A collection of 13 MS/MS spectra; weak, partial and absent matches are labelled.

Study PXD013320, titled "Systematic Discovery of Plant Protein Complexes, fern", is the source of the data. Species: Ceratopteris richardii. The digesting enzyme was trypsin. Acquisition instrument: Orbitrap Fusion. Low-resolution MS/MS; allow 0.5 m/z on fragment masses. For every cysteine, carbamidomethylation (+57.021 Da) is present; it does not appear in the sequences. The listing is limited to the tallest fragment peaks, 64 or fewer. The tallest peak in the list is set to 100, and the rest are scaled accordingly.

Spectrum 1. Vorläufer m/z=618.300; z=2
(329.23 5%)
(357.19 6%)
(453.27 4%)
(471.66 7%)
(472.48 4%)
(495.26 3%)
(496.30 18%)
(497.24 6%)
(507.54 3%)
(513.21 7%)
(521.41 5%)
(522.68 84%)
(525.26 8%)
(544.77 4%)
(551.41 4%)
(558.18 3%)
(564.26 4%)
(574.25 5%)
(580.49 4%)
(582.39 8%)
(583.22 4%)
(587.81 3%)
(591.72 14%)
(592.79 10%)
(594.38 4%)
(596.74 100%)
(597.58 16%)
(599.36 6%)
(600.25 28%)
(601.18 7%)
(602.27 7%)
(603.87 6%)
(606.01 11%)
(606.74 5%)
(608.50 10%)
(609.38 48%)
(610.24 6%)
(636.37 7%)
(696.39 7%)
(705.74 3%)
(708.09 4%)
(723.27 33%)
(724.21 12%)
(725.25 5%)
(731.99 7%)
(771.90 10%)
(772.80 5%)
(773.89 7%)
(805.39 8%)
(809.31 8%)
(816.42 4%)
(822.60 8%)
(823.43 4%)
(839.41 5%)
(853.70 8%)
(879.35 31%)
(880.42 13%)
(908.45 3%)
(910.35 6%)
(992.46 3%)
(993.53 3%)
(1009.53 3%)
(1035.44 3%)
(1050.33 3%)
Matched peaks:
329.23  a_4
357.19  b_4
495.26  b_6-H2O
513.21  b_6
600.25  b_7
601.18  b_7 isotope
609.38  precursor-H2O++
636.37  y_5
723.27  y_6
724.21  y_6 isotope
805.39  y_7-NH3
879.35  y_8
880.42  y_8 isotope
992.46  y_9
Likeliest peptide: ADGLGVSSCIEK - 99%
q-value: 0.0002; Protein: 3-oxoacyl-[acyl-carrier-protein] synthase I, chloroplastic (KP509_22G047800, A0A8T2S7H5); Protein's organism: Ceratopteris richardii

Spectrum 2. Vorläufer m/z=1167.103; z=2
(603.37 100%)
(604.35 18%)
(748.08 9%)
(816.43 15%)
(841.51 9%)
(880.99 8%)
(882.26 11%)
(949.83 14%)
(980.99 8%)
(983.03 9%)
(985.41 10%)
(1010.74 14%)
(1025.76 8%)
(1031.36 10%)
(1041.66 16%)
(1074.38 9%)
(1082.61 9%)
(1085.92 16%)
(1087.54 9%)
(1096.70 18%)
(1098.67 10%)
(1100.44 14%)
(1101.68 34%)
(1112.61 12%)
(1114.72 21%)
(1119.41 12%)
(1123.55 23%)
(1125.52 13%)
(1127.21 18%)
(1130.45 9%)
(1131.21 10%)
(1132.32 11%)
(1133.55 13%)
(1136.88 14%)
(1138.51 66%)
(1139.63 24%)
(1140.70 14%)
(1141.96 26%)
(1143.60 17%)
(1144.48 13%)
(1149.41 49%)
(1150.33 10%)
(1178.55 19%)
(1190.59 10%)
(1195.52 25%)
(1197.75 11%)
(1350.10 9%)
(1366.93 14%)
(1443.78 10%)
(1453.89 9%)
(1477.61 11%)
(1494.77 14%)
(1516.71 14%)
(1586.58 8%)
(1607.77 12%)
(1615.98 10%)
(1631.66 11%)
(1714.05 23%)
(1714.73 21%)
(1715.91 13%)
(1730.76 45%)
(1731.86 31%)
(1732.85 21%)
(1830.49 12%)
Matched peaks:
603.37  y_5
604.35  y_5 isotope
748.08  y_13++
1025.76  y_18++
1041.66  y_9
1101.68  y_20-H2O++
1138.51  y_10
1139.63  y_10 isotope
1178.55  b_11-NH3
1195.52  b_11
1477.61  y_13-NH3
1494.77  y_13
1607.77  y_14
1631.66  b_15
1730.76  b_16
1731.86  b_16 isotope
Likeliest peptide: LIGEAELLQNNPPELVPSEDR - 90%
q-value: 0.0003; Protein: Acetylornithine deacetylase (KP509_16G001800, A0A8T2SXP1); Protein's organism: Ceratopteris richardii

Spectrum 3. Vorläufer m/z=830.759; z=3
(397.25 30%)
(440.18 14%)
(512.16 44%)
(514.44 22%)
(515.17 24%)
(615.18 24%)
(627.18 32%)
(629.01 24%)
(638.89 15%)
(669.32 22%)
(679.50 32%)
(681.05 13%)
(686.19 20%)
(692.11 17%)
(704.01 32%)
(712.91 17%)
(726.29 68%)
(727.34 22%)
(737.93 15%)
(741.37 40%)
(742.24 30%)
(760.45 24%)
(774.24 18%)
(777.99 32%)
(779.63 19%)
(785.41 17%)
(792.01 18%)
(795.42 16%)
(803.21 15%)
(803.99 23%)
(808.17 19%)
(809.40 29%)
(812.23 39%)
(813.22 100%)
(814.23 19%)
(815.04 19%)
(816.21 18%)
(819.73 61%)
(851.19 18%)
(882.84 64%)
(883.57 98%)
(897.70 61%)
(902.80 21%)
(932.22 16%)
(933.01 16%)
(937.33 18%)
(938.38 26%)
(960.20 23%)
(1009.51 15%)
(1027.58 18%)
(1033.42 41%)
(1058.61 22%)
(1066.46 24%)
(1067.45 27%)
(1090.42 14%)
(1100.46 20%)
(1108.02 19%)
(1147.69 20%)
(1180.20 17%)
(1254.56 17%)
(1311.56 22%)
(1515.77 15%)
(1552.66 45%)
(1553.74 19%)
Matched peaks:
397.25  y_3
512.16  y_4
627.18  y_5
704.01  b_14-H2O++
712.91  b_14++
726.29  y_6
741.37  b_15++
795.42  y_15-H2O++
882.84  b_18++ or y_17++
937.33  b_10-NH3
938.38  y_8
1009.51  y_9
1066.46  y_10
1067.45  b_11
1311.56  b_13
1552.66  b_16
1553.74  b_16 isotope
Likeliest peptide: NLGLEEAGVALDEIGAIVVDDYSK - 90%
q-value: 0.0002; Protein: Glutathione reductase (KP509_03G088400, A0A8T2V5W3); Protein's organism: Ceratopteris richardii

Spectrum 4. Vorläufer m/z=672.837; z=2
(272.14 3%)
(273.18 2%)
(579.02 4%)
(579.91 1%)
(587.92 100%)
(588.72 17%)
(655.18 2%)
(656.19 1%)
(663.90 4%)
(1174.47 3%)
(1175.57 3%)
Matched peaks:
579.02  y_11-H2O++
587.92  y_11++
663.90  precursor-H2O++
1174.47  y_11
1175.57  y_11 isotope
Likeliest peptide: AVPTEDGQSLAEK - 60%

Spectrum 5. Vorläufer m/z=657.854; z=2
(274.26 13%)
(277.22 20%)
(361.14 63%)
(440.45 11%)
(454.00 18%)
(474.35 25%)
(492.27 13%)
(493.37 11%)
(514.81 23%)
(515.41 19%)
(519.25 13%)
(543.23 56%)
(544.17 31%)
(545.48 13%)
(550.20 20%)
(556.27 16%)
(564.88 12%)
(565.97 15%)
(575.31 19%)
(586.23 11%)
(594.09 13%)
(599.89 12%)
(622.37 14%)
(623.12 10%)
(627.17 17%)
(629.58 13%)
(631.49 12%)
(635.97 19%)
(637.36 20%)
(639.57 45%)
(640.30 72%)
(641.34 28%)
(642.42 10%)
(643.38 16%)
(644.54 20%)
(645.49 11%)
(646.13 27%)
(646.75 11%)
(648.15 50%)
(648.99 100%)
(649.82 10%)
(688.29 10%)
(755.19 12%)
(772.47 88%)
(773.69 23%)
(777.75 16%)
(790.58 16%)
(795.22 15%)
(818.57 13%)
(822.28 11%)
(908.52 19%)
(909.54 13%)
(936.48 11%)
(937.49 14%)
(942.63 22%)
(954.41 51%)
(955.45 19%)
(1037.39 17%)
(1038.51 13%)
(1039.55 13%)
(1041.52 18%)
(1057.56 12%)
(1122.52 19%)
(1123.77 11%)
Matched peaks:
274.26  y_2
361.14  y_3
474.35  y_4
543.23  b_6
545.48  y_5
564.88  y_11++
648.99  precursor-H2O++
772.47  y_7
936.48  b_10-H2O
937.49  b_10-NH3
942.63  y_9
954.41  b_10
955.45  b_10 isotope
1041.52  b_11
1057.56  y_10
1122.52  b_12-H2O
Likeliest peptide: DAADGILNALSVR - 99%
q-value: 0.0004; Protein: histidine--tRNA ligase (KP509_06G065200, A0A8T2ULL7); Protein's organism: Ceratopteris richardii

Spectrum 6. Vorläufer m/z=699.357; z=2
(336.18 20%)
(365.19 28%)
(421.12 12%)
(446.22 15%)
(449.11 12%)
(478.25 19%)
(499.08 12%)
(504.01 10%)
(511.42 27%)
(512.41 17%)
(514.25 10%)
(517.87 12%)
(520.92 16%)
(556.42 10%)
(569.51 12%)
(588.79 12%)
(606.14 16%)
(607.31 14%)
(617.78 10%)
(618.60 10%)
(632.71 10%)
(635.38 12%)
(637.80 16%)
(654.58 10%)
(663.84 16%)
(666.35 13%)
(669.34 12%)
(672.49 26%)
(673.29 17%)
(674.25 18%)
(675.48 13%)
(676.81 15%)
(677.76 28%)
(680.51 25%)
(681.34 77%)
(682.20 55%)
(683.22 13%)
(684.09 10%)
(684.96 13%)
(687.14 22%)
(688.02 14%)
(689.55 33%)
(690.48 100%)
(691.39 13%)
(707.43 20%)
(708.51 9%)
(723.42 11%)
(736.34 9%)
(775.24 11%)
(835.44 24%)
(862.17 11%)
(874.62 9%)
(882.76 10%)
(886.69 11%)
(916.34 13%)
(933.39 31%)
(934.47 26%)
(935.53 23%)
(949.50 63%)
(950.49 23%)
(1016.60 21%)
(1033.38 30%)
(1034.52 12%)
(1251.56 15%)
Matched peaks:
336.18  b_3
365.19  y_3
421.12  a_4
449.11  b_4
478.25  y_4
617.78  y_11++
674.25  b_6-NH3
690.48  precursor-H2O++
707.43  y_6
708.51  y_6 isotope
835.44  y_7
949.50  y_8
950.49  y_8 isotope
1033.38  b_9
1034.52  b_9 isotope
1251.56  b_11
Likeliest peptide: YGDLNQTQIFAK - 99%
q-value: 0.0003; Protein: Pyruvate kinase (KP509_25G037800, A0A8T2RPB9); Protein's organism: Ceratopteris richardii

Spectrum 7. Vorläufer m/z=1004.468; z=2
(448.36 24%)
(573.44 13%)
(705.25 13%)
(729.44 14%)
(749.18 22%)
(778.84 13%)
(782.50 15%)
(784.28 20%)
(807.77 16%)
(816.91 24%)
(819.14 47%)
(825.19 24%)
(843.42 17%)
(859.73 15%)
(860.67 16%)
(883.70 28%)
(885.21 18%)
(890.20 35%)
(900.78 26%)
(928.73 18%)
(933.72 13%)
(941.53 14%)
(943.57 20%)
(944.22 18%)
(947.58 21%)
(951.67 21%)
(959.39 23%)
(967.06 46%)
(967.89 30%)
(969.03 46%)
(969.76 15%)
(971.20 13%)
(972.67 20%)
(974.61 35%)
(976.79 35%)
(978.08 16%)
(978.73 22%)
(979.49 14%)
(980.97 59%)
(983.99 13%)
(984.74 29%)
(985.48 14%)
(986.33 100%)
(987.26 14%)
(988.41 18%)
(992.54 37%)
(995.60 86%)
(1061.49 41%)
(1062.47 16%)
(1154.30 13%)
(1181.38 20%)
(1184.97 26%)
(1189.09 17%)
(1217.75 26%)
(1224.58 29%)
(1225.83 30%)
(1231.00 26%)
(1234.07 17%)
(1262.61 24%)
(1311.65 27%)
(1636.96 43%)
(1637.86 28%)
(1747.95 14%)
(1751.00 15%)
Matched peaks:
448.36  y_4
729.44  y_7-H2O
784.28  b_7
819.14  y_16++
947.58  y_9 or b_8
986.33  b_9-H2O
987.26  b_9-H2O isotope
995.60  precursor-H2O++
1061.49  y_11
1062.47  y_11 isotope
1224.58  y_12
1311.65  y_13
1636.96  y_16
1637.86  y_16 isotope
Likeliest peptide: QDQPNNSYGGAEVLSSVDK - 90%
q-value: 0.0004; Protein: DEP domain-containing protein (KP509_11G054000, A0A8T2TT26); Protein's organism: Ceratopteris richardii

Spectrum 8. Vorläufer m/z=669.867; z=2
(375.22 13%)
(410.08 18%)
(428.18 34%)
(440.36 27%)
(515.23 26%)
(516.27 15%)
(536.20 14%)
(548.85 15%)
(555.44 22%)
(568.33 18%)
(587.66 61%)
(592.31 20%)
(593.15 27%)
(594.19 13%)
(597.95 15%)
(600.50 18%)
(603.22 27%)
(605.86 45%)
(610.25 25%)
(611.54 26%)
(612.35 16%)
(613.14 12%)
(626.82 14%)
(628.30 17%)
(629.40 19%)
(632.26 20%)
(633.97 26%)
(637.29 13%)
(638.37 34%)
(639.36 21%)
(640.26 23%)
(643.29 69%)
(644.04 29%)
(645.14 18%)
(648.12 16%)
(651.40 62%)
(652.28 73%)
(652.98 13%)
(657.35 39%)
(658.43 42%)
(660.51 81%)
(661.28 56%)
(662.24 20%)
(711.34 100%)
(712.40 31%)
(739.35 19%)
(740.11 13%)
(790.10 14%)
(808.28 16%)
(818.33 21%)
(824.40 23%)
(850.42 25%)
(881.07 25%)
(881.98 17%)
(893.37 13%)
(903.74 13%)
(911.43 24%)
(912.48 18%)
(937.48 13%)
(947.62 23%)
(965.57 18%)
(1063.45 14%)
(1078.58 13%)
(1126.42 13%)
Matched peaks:
410.08  b_4-H2O
428.18  y_4 or b_4
515.23  b_5 or y_5
548.85  y_11++
610.25  b_6-H2O
628.30  b_6
660.51  precursor-H2O++
711.34  y_7
712.40  y_7 isotope
824.40  y_8 or b_8
893.37  b_9-H2O or y_9-H2O
911.43  y_9 or b_9
1078.58  y_11-H2O
Likeliest peptide: ELNASLPVSPPSK - 99%
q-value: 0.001; Protein: AB hydrolase-1 domain-containing protein (KP509_23G001100, A0A8T2RWM2); Protein's organism: Ceratopteris richardii

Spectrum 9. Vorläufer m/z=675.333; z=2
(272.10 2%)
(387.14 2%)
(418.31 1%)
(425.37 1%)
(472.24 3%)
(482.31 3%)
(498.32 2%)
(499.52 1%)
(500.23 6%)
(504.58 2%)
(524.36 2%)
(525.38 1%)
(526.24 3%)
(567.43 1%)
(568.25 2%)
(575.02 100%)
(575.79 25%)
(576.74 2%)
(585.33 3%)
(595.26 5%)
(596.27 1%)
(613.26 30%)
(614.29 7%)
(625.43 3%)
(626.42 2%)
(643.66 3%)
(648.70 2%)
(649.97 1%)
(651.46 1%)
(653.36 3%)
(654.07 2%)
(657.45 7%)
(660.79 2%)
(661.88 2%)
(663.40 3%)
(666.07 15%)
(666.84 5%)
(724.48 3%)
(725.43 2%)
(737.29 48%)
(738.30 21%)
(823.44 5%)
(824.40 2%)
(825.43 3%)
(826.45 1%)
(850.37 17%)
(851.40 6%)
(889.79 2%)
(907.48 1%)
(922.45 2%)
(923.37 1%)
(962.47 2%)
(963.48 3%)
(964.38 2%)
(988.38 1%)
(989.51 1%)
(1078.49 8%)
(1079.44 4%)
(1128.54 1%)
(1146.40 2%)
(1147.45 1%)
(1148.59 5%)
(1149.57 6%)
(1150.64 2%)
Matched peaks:
387.14  b_4
472.24  a_5
500.23  b_5
585.33  a_6
595.26  b_6-H2O
596.27  b_6-H2O isotope
613.26  b_6
614.29  b_6 isotope
666.07  precursor-H2O++
737.29  y_7
738.30  y_7 isotope
850.37  y_8
851.40  y_8 isotope
963.48  y_9
964.38  y_9 isotope
1078.49  y_10
1079.44  y_10 isotope
Likeliest peptide: DGVDLLPSDAYGK - 90%
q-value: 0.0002; Protein: glutathione transferase (KP509_30G006900, A0A8T2QZS6); Protein's organism: Ceratopteris richardii

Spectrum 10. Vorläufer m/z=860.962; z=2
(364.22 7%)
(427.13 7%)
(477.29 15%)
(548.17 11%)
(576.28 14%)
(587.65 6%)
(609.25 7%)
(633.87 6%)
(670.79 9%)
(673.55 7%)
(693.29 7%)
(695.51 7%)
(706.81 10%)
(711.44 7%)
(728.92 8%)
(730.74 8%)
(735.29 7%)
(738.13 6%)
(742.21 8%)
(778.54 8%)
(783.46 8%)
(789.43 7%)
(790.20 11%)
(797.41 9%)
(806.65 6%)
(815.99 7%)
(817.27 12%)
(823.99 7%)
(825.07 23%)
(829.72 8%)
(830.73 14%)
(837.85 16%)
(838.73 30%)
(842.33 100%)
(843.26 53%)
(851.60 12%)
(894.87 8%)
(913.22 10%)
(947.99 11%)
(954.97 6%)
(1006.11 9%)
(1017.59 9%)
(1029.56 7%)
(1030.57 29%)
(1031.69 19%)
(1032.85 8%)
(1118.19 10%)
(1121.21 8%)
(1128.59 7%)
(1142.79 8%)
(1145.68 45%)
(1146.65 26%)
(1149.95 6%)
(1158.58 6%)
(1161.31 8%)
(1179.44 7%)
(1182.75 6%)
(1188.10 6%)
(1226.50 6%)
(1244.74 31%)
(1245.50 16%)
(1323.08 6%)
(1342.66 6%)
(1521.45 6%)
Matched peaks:
364.22  b_3
477.29  b_4
576.28  b_5
778.54  y_14-H2O++
1030.57  y_9
1031.69  y_9 isotope
1128.59  y_10-NH3
1145.68  y_10
1146.65  y_10 isotope
1244.74  y_11
Likeliest peptide: FTDIVDPLNGELFLK - 90%
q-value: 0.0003; Protein: Aldehyde dehydrogenase domain-containing protein (KP509_16G073500, A0A8T2T3J9); Protein's organism: Ceratopteris richardii

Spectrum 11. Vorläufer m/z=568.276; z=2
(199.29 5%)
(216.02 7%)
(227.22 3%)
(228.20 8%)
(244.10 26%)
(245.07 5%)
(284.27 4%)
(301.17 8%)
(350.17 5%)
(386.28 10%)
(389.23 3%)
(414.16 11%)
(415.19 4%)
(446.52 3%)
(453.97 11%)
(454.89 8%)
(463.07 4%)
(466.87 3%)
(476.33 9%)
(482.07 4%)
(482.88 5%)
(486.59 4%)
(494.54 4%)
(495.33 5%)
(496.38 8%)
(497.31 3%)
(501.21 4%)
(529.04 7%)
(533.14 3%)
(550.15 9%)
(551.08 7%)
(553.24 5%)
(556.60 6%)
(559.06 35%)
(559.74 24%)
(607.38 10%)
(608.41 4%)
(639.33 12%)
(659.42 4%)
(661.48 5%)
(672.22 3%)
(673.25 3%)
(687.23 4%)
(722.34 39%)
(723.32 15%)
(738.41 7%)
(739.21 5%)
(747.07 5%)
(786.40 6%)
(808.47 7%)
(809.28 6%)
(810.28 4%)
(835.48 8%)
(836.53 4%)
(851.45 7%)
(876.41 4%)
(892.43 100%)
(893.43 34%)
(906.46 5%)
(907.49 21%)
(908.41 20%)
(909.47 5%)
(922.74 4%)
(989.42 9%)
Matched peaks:
216.02  a_2
244.10  b_2
301.17  b_3
386.28  a_4
389.23  y_3
414.16  b_4
415.19  b_4 isotope
476.33  y_4
501.21  a_5
559.06  precursor-H2O++
607.38  y_5
608.41  y_5 isotope
722.34  y_6
723.32  y_6 isotope
835.48  y_7
836.53  y_7 isotope
876.41  b_8
892.43  y_8
893.43  y_8 isotope
989.42  b_9
Likeliest peptide: GWGLDMSELK - 99%
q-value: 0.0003; Protein: alanine transaminase (KP509_06G011200, A0A8T2ULT8); Protein's organism: Ceratopteris richardii

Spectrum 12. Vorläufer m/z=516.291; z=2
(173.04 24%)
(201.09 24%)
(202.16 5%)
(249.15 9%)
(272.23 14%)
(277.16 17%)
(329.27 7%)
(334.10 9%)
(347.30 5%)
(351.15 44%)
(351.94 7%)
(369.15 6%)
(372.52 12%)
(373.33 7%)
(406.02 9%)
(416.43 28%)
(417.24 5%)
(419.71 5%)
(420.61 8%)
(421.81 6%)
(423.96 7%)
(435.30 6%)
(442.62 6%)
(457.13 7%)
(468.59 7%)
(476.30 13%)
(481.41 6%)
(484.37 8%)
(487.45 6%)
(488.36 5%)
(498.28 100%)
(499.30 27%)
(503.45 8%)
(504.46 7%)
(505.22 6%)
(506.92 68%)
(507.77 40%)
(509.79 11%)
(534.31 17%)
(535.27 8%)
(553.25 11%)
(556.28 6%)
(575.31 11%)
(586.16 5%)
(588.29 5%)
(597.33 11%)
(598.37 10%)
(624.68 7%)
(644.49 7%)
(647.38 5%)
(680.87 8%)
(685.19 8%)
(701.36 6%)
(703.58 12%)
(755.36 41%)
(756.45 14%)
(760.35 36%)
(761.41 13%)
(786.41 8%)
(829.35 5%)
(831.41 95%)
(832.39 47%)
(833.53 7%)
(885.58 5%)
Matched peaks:
173.04  a_2
201.09  b_2
272.23  b_3
347.30  y_3
416.43  y_8++
457.13  b_5
476.30  y_4
506.92  precursor-H2O++
556.28  b_6
575.31  y_5
760.35  y_7
761.41  y_7 isotope
786.41  b_8
831.41  y_8
832.39  y_8 isotope
885.58  b_9
Likeliest peptide: SLAGQVETVK - 99%
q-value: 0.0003; Protein: Divinyl chlorophyllide a 8-vinyl-reductase, chloroplastic (KP509_11G033800, A0A8T2TNN2); Protein's organism: Ceratopteris richardii

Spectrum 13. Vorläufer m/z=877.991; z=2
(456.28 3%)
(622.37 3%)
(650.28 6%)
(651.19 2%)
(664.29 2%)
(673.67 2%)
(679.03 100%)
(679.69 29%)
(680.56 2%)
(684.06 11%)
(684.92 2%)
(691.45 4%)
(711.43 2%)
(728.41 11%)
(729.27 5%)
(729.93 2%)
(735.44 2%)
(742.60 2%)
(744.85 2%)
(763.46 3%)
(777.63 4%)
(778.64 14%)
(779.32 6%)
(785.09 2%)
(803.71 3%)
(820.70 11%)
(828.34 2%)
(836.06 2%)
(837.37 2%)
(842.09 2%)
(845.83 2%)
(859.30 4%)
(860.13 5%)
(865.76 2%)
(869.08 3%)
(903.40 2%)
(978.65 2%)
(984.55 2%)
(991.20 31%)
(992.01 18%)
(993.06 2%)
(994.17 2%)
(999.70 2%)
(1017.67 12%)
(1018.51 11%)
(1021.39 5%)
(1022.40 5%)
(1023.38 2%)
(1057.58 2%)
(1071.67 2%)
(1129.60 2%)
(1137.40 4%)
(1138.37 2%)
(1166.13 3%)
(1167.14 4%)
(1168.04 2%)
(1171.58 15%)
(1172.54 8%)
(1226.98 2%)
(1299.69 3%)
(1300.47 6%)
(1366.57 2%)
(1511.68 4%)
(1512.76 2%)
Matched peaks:
456.28  b_5
650.28  y_12++
664.29  b_7-NH3
735.44  y_14++
778.64  b_8-H2O
779.32  b_8-NH3
820.70  y_16++
869.08  precursor-H2O++
1057.58  y_10-NH3
1171.58  y_11
1172.54  y_11 isotope
1299.69  y_12
1511.68  b_15
1512.76  b_15 isotope
Likeliest peptide: DGLGLKPDMLVSLTAPK - 90%
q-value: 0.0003; Protein: NAD(P)H-hydrate epimerase (KP509_17G051300, A0A8T2SZD8); Protein's organism: Ceratopteris richardii